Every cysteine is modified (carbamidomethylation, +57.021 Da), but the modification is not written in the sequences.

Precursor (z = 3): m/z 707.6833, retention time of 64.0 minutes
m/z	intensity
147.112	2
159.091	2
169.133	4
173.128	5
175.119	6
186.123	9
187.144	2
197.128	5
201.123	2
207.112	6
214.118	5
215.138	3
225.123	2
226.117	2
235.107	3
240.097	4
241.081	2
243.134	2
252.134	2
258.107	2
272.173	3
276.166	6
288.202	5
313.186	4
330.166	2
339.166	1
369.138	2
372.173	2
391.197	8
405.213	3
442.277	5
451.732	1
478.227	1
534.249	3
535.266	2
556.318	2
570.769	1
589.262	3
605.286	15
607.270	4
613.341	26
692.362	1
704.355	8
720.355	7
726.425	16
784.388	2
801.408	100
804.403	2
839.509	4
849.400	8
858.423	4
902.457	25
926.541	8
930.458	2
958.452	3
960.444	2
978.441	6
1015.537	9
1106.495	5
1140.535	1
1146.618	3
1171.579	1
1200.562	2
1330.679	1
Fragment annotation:
801.408	y7
902.457	y8
605.286	y5
1015.537	y9
704.355	y6
849.400	b7
391.197	b3
720.355	b6
207.112	a2
175.119	y1
276.166	y2
978.441	b8
1106.495	b9
197.128	int(PV)
169.133	int(PV-CO)
607.270	b5
240.097	int(EQ-H2O)
215.138	int(LT)
589.262	b5-H2O
235.107	b2
405.213	y3
534.249	y4
243.134	int(EL)
258.107	int(EQ)
372.173	int(ELE)
784.388	y7-NH3
330.166	int(SEL)
225.123	int(EL-H2O)
187.144	int(LT-CO)
451.732	y8^2
692.362	a6
478.227	b4
Candidate: AYK[Formyl]SELEEQLTPVAEETR
Probability: 85%
Runners-up: none of these (confidence 15%)
Modifications: formylation on K3
Theoretical neutral mass: 2120.0273 Da
Precursor error: +0.3 ppm
Share of listed intensity explained: 66%
Backbone bonds with an ion: 16 of 17
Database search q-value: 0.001
Protein: Apolipoprotein E (APOE, P02649)
Location: 91-108
Measured neutral mass: 2120.028 Da

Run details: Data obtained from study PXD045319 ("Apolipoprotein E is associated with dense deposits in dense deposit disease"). Sample source (organism): Homo sapiens. Recorded for this sample: material: laser-microdissected glomeruli (FFPE kidney biopsy); clinical group: dense deposit disease. Cleaved with trypsin.